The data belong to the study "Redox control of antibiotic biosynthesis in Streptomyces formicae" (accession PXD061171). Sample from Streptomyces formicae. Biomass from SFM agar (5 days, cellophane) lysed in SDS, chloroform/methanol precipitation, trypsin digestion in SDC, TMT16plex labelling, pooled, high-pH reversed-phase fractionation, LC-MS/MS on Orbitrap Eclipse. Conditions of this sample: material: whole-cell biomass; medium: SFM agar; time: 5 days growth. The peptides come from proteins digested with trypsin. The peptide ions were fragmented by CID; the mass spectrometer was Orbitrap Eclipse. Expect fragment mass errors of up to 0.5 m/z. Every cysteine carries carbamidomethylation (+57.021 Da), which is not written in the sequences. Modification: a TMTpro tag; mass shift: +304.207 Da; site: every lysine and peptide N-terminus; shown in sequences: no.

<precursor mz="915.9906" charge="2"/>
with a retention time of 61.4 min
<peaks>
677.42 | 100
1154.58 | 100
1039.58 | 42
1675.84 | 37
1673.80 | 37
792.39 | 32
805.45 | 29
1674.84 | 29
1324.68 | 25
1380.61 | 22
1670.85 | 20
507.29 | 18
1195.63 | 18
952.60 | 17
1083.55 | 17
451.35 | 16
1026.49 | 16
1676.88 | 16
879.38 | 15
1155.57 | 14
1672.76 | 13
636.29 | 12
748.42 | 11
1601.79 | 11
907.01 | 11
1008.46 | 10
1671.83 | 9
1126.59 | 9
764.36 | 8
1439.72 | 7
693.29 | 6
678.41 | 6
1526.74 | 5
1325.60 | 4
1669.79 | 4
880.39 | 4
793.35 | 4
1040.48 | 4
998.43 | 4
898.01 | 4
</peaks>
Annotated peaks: y3 at 677.42, b9 at 1154.58, y7 at 1039.58, b5 at 792.39, y5 at 805.45, y10 at 1324.68, b11 at 1380.61, b2 at 507.29, y9 at 1195.63, y6 at 952.60, b8 at 1083.55, y1 at 451.35, b7 at 1026.49, b6 at 879.38, b9 iso1 at 1155.57, b3 at 636.29, y4 at 748.42, p-H2O^2 at 907.01, b7-H2O at 1008.46, a9 at 1126.59, a5 at 764.36, y11 at 1439.72, b4 at 693.29, y3 iso1 at 678.41, y10 iso1 at 1325.60, b6 iso1 at 880.39, b5 iso1 at 793.35, y7 iso1 at 1040.48, a7 at 998.43
Likeliest peptide: SDEGVSFGAPEK 99%
Modifications: only the fixed ones
Elemental formula: C68[13C]14H129N15[15N]4O27
Monoisotopic mass: 1829.9656 Da
Share of listed intensity explained: 76%
Bond coverage: 10 of 11
Precursor neutral mass: 1829.967 Da
Order not shown by the fragments: P10-E11